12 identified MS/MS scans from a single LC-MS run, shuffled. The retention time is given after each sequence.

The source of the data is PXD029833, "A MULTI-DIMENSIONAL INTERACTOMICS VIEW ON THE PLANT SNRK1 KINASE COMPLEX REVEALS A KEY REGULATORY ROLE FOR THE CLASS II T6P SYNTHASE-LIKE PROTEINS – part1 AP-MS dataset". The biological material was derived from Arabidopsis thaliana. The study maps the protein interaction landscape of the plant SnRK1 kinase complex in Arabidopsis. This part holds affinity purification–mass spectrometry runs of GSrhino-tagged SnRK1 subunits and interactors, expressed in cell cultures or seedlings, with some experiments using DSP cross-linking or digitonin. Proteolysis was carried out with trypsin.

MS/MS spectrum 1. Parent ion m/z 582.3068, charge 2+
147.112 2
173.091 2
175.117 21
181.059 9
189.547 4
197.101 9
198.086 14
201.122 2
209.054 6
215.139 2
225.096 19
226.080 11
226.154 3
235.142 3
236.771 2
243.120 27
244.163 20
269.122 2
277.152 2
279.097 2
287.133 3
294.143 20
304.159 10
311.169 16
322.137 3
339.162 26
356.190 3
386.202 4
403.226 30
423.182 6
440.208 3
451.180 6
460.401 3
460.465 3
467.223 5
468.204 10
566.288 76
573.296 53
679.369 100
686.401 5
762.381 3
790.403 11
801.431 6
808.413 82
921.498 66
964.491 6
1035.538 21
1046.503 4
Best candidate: QNLELYVER
How sure: 0.99
Ions assigned: 175.117 y1, 304.159 y2, 403.226 y3, 566.288 y4, 679.369 y5, 808.413 y6, 921.498 y7, 1035.538 y8, 356.190 b3, 287.133 y2-NH3, 386.202 y3-NH3, 790.403 y6-H2O, 225.096 b2-H2O, 226.080 b2-NH3, 339.162 b3-NH3, 467.223 b4-H2O, 468.204 b4-NH3, 573.296 precursor-H2O++, 277.152 int(LY)
Retention time: 39.7 min

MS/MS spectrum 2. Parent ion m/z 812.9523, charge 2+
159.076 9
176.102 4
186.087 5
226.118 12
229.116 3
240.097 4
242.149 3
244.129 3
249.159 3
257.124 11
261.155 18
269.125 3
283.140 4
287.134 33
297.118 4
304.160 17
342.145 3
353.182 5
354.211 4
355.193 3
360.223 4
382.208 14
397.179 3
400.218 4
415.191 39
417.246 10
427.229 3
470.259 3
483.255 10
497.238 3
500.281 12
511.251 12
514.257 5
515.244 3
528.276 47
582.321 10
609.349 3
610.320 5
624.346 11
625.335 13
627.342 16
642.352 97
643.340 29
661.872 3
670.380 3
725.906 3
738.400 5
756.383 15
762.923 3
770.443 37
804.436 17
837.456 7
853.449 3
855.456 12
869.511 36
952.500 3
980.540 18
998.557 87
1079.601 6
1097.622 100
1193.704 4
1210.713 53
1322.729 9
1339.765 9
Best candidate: TGQQLVEVKPQGVNK
How sure: 0.99
Ions assigned: 261.155 y2, 360.223 y3, 417.246 y4, 642.352 y6, 770.443 y7, 869.511 y8, 998.557 y9, 1097.622 y10, 1210.713 y11, 159.076 b2, 287.134 b3, 415.191 b4, 528.276 b5, 627.342 b6, 756.383 b7, 855.456 b8, 244.129 y2-NH3, 400.218 y4-NH3, 625.335 y6-NH3, 980.540 y9-H2O, 1079.601 y10-H2O, 269.125 b3-H2O, 397.179 b4-H2O, 511.251 b5-NH3, 610.320 b6-NH3, 624.346 b12-H2O++, 500.281 a5, 804.436 precursor-NH3++, 186.087 int(GQ), 226.118 int(PQ), 229.116 int(VE), 242.149 int(QL), 257.124 int(QQ), 283.140 int(PQG), 354.211 int(KPQ), 382.208 int(PQGV), 427.229 int(GQQL), 470.259 int(QLVE)
Retention time: 33.8 min

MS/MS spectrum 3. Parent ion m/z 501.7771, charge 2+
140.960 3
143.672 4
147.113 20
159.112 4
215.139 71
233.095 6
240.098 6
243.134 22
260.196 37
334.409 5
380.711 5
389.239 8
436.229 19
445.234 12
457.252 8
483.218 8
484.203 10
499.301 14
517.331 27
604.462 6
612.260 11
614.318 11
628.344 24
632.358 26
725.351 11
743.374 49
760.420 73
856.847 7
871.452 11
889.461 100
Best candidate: IEQDKEIK
How sure: 0.99
Ions assigned: 147.113 y1, 260.196 y2, 389.239 y3, 517.331 y4, 632.358 y5, 760.420 y6, 380.711 y6++, 889.461 y7, 445.234 y7++, 243.134 b2, 614.318 b5, 871.452 y7-H2O, 436.229 y7-H2O++, 725.351 b6-H2O, 215.139 a2
Retention time: 27.0 min

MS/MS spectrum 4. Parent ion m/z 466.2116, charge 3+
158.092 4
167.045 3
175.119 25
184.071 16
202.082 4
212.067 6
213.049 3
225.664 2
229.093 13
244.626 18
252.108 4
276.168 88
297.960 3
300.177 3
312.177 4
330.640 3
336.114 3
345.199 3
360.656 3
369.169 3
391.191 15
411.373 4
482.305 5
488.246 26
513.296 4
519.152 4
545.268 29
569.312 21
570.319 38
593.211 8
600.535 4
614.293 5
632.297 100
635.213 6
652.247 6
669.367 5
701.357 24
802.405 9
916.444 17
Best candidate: NDGGHNGISGPDTR
How sure: 0.99
Ions assigned: 175.119 y1, 276.168 y2, 391.191 y3, 488.246 y4, 244.626 y4++, 545.268 y5, 632.297 y6, 802.405 y8, 916.444 y9, 652.247 b7, 158.092 y1-NH3, 614.293 y6-H2O, 212.067 b2-H2O, 213.049 b2-NH3, 635.213 b7-NH3, 202.082 a2, 252.108 int(HN)
Retention time: 27.9 min

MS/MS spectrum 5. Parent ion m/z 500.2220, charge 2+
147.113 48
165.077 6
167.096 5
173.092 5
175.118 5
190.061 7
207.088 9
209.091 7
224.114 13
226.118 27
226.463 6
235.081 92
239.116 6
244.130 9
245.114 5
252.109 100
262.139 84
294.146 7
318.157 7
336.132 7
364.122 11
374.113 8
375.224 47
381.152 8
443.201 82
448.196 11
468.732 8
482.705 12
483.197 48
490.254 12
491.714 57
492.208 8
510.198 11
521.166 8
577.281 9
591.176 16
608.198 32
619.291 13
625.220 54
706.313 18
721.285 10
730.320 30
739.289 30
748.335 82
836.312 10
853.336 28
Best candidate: NHEEDIDK
How sure: 0.99
Ions assigned: 147.113 y1, 262.139 y2, 375.224 y3, 490.254 y4, 619.291 y5, 748.335 y6, 443.201 y7++, 252.109 b2, 381.152 b3, 510.198 b4, 625.220 b5, 853.336 b7, 244.130 y2-H2O, 245.114 y2-NH3, 730.320 y6-H2O, 235.081 b2-NH3, 364.122 b3-NH3, 608.198 b5-NH3, 721.285 b6-NH3, 836.312 b7-NH3, 224.114 a2, 491.714 precursor-NH3++
Retention time: 26.0 min

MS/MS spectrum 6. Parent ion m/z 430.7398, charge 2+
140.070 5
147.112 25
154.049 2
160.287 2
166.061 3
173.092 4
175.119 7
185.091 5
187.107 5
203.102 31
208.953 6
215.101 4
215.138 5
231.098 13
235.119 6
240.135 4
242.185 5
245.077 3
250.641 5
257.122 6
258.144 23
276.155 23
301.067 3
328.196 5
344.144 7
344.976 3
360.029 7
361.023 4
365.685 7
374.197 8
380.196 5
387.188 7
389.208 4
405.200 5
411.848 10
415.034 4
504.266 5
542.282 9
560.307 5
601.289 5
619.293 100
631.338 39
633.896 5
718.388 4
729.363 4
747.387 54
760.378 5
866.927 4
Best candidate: IKDVEEK
How sure: 0.99
Ions assigned: 147.112 y1, 276.155 y2, 405.200 y3, 504.266 y4, 619.293 y5, 747.387 y6, 374.197 y6++, 242.185 b2, 258.144 y2-H2O, 387.188 y3-H2O, 365.685 y6-NH3++, 187.107 int(DV-CO), 215.101 int(DV), 344.144 int(DVE)
Retention time: 26.3 min

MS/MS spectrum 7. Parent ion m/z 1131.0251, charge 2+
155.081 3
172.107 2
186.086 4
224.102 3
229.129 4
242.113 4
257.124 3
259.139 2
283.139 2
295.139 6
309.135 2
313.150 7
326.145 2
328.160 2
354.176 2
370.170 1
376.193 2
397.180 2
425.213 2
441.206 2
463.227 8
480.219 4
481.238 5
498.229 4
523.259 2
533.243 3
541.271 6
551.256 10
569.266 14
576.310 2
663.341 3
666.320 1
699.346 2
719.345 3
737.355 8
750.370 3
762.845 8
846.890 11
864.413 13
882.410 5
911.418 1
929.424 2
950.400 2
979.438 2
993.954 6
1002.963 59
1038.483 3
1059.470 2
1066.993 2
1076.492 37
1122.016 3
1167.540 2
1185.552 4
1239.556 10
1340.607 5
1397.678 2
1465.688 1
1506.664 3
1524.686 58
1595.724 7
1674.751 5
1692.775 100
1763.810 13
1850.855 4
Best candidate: GAGAPGSAPAPSTYPDNSSLSSNR
How sure: 0.99
Ions assigned: 376.193 y3, 463.227 y4, 576.310 y5, 663.341 y6, 750.370 y7, 864.413 y8, 979.438 y9, 1076.492 y10, 1239.556 y11, 1340.607 y12, 1524.686 y14, 762.845 y14++, 1595.724 y15, 1692.775 y16, 846.890 y16++, 1763.810 y17, 882.410 y17++, 1850.855 y18, 1002.963 y20++, 1038.483 y21++, 1066.993 y22++, 186.086 b3, 257.124 b4, 354.176 b5, 498.229 b7, 569.266 b8, 666.320 b9, 737.355 b10, 1185.552 b14, 1059.470 y10-NH3, 1506.664 y14-H2O, 1674.751 y16-H2O, 993.954 y20-H2O++, 480.219 b7-H2O, 551.256 b8-H2O, 719.345 b10-H2O, 1167.540 b14-H2O, 229.129 a4, 541.271 a8, 1122.016 precursor-H2O++, 155.081 int(PG), 224.102 int(PGS-H2O), 242.113 int(PGS), 283.139 int(GAPG), 313.150 int(APGS), 481.238 int(PGSAPA)
Retention time: 34.9 min

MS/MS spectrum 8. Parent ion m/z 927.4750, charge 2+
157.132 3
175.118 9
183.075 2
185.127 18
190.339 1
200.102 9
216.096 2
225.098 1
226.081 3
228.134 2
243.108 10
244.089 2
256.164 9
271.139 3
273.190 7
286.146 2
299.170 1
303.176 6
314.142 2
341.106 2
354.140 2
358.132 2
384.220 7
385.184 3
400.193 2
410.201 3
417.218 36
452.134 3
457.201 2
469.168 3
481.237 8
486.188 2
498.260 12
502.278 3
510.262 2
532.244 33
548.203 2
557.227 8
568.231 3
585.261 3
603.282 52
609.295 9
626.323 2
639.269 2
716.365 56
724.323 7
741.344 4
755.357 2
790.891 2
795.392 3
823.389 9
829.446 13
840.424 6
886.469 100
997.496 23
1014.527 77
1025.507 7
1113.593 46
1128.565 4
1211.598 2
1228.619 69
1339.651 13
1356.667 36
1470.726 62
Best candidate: LAAQNQDVQGLLADNQR
How sure: 0.99
Ions assigned: 175.118 y1, 303.176 y2, 417.218 y3, 532.244 y4, 603.282 y5, 716.365 y6, 829.446 y7, 886.469 y8, 1014.527 y9, 1113.593 y10, 1228.619 y11, 1356.667 y12, 1470.726 y13, 185.127 b2, 256.164 b3, 384.220 b4, 498.260 b5, 626.323 b6, 741.344 b7, 840.424 b8, 286.146 y2-NH3, 400.193 y3-NH3, 997.496 y9-NH3, 1211.598 y11-NH3, 1339.651 y12-NH3, 790.891 y14-H2O++, 481.237 b5-NH3, 609.295 b6-NH3, 724.323 b7-NH3, 823.389 b8-NH3, 157.132 a2, 200.102 int(AQ), 228.134 int(VQ), 243.108 int(QN), 271.139 int(AAQ), 299.170 int(QGL), 314.142 int(AQN), 358.132 int(NQD), 457.201 int(NQDV), 486.188 int(QNQD)
Retention time: 39.6 min

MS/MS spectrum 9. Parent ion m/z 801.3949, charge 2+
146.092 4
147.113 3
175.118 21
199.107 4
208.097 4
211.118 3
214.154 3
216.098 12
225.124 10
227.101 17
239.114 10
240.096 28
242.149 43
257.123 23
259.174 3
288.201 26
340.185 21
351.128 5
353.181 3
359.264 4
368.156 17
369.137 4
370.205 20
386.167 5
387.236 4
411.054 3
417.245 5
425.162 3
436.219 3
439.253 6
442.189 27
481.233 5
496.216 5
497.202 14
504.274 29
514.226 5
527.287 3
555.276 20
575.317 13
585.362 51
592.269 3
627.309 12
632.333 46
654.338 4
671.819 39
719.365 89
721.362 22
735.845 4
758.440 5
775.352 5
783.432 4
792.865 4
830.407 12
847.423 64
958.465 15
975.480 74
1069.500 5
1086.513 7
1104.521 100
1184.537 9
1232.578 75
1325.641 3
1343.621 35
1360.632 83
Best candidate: LQQQEQQSGASELR
How sure: 0.99
Ions assigned: 175.118 y1, 288.201 y2, 417.245 y3, 504.274 y4, 575.317 y5, 632.333 y6, 719.365 y7, 847.423 y8, 975.480 y9, 1104.521 y10, 1232.578 y11, 1360.632 y12, 242.149 b2, 370.205 b3, 627.309 b5, 1086.513 y10-H2O, 1343.621 y12-NH3, 671.819 y12-H2O++, 735.845 y13-H2O++, 225.124 b2-NH3, 353.181 b3-NH3, 481.233 b4-NH3, 214.154 a2, 216.098 int(QS), 257.123 int(QQ), 368.156 int(QQE-H2O), 386.167 int(QQE), 514.226 int(QQQE)
Retention time: 30.4 min

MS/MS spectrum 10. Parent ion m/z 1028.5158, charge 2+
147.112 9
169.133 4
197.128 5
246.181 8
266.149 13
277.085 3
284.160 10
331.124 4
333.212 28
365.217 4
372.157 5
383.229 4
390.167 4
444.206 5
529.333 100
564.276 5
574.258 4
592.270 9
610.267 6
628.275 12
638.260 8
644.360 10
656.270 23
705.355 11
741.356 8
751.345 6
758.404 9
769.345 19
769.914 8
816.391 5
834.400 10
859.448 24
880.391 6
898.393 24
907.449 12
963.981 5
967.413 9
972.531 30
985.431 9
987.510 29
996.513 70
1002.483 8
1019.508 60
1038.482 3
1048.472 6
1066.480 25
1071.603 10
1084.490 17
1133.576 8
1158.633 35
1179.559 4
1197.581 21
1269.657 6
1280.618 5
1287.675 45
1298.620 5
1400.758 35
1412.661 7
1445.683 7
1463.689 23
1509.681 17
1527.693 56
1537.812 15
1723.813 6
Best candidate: ELM[Oxidation]EHLESVLTNDPVSVK
How sure: 0.99
Ions assigned: 147.112 y1, 246.181 y2, 333.212 y3, 529.333 y5, 644.360 y6, 758.404 y7, 859.448 y8, 972.531 y9, 1071.603 y10, 1158.633 y11, 1287.675 y12, 1400.758 y13, 1537.812 y14, 907.449 y16++, 963.981 y17++, 390.167 b3, 656.270 b5, 769.345 b6, 898.393 b7, 985.431 b8, 1084.490 b9, 1197.581 b10, 1298.620 b11, 1412.661 b12, 1527.693 b13, 1723.813 b15, 1269.657 y12-H2O, 372.157 b3-H2O, 592.270 b5-CH4SO, 638.260 b5-H2O, 705.355 b6-CH4SO, 751.345 b6-H2O, 834.400 b7-CH4SO, 880.391 b7-H2O, 967.413 b8-H2O, 1066.480 b9-H2O, 1133.576 b10-CH4SO, 1179.559 b10-H2O, 1280.618 b11-H2O, 1463.689 b13-CH4SO, 1509.681 b13-H2O, 628.275 a5, 741.356 a6, 996.513 precursor-CH4SO++, 1019.508 precursor-H2O++, 169.133 int(PV-CO), 197.128 int(PV), 266.149 int(PVS-H2O), 277.085 int(M[Oxidation]E), 284.160 int(PVS), 331.124 int(TND), 383.229 int(PVSV), 444.206 int(LTND)
Retention time: 41.4 min

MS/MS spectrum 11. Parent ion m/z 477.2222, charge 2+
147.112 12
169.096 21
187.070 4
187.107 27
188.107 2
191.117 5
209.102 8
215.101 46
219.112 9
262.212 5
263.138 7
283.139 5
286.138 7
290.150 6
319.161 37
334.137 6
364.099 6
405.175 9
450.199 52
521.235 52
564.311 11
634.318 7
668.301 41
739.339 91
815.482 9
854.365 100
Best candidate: VDAFAMGDK
How sure: 0.99
Ions assigned: 147.112 y1, 319.161 y3, 450.199 y4, 521.235 y5, 668.301 y6, 739.339 y7, 854.365 y8, 215.101 b2, 286.138 b3, 187.107 a2, 187.070 int(DA), 191.117 int(AF-CO), 219.112 int(AF), 290.150 int(AFA), 334.137 int(DAF), 405.175 int(DAFA)
Retention time: 36.5 min

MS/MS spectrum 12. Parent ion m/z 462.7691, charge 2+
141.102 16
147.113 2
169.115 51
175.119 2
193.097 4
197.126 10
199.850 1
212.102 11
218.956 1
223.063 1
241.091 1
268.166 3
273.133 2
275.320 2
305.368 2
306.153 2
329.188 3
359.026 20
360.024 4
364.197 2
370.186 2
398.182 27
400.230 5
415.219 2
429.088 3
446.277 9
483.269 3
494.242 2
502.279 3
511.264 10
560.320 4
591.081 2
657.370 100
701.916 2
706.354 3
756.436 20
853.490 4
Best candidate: APVPNWLK
How sure: 0.99
Ions assigned: 147.113 y1, 446.277 y3, 560.320 y4, 657.370 y5, 329.188 y5++, 756.436 y6, 853.490 y7, 268.166 b3, 141.102 a2, 197.126 int(PV), 212.102 int(PN), 398.182 int(PNW), 511.264 int(PNWL)
Retention time: 41.1 min